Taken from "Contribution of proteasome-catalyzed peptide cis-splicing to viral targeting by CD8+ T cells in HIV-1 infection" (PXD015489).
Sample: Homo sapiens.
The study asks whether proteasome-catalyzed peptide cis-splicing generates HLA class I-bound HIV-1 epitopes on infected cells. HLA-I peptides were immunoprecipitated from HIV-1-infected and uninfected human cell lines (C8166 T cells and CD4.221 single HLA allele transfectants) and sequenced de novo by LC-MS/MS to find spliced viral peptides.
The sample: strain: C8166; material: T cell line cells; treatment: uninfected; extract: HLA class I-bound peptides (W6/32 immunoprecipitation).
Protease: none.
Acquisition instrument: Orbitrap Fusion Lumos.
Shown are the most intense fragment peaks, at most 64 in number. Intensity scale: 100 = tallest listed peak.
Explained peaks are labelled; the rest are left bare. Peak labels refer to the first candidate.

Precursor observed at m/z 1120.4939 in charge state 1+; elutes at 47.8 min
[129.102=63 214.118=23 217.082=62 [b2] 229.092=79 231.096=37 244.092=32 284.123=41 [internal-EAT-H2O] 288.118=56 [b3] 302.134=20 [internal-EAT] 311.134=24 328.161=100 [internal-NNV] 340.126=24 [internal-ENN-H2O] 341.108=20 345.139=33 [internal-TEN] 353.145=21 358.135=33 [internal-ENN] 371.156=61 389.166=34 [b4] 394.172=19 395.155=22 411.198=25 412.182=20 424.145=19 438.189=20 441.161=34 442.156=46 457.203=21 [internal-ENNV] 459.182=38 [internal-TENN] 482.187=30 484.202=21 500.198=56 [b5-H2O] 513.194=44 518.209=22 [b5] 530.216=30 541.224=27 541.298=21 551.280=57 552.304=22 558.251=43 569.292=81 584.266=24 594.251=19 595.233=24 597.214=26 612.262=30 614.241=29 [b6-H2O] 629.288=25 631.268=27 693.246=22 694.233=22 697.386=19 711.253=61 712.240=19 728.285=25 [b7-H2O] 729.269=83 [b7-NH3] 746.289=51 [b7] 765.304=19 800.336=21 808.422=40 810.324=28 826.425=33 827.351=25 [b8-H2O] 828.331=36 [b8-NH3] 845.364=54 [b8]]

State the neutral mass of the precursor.
With 1.00728 as the proton mass, (m/z − 1.00728) × 1 = 1119.487 Da.

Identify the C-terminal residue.
That is tryptophan (W).

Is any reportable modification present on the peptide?
No modification to report.

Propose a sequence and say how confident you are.
SEATENNVAW
ID confidence: 99%
Alternative assignments: none